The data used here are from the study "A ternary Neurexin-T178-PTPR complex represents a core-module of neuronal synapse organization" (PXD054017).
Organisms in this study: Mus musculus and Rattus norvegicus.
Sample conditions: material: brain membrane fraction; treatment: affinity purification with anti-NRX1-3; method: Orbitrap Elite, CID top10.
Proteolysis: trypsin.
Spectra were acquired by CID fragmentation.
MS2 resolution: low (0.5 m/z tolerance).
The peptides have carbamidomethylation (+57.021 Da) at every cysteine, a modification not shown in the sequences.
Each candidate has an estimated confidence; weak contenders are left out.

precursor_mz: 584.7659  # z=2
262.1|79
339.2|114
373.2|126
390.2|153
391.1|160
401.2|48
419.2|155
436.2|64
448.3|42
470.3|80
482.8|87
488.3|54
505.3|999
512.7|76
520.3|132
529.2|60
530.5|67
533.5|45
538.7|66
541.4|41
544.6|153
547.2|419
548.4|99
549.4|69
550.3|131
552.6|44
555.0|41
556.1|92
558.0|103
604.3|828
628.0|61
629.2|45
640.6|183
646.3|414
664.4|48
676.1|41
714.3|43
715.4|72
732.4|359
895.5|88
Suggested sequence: EGSYQVDQSR [very high]
Modified residues: none | Elemental formula: C47H73N15O20 | Theoretical neutral mass: 1167.5156 Da | Share of listed intensity explained: 68% | Backbone bonds with an ion: 7 of 9 | Neutral mass: 1167.517 Da
Ions assigned: 262.1 -> y_2, 390.2 -> y_3, 505.3 -> y_4, 604.3 -> y_5, 732.4 -> y_6, 895.5 -> y_7, 448.3 -> y_7^2, 520.3 -> y_9^2, 664.4 -> b_6, 373.2 -> y_3-17, 714.3 -> y_6-18, 715.4 -> y_6-17, 482.8 -> y_8-18^2, 419.2 -> b_4-18, 547.2 -> b_5-18, 646.3 -> b_6-18